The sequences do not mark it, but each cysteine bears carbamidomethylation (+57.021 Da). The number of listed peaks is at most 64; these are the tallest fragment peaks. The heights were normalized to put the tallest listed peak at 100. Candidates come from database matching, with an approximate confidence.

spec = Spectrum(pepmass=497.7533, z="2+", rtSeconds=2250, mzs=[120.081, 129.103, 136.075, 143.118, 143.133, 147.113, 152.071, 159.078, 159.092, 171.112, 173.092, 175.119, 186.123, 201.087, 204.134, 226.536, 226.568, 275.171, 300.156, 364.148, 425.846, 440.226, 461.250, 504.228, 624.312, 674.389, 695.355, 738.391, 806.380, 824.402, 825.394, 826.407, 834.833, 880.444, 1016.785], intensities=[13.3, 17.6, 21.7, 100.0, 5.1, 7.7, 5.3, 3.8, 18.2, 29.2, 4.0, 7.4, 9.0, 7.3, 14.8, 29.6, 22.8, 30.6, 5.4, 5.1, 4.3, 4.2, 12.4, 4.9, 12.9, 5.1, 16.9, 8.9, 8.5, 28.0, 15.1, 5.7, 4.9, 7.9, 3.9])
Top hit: AVEAYWAGK
Reliability: 0.99
Molecular formula: C47H67N11O13
Monoisotopic mass: 993.4920 Da
Mass error: +0.1 ppm
Intensity explained: 70%
Backbone bonds with an ion: 7 of 8
Measured neutral mass: 993.492 Da
Assignments:
* 129.103 = y1-H2O
* 136.075 = imm(Y)
* 143.118 = a2
* 147.113 = y1
* 159.092 = imm(W)
* 171.112 = b2
* 173.092 = int(EA-CO)
* 186.123 = y2-H2O
* 201.087 = int(EA)
* 204.134 = y2
* 275.171 = y3
* 300.156 = b3
* 364.148 = int(EAY)
* 461.250 = y4
* 624.312 = y5
* 695.355 = y6
* 806.380 = y7-H2O
* 824.402 = y7

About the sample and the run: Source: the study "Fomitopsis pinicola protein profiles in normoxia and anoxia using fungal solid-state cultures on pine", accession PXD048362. Sample species: Fomitopsis pinicola. Peptides were produced with trypsin as the protease. Recorded on Orbitrap Exploris 480.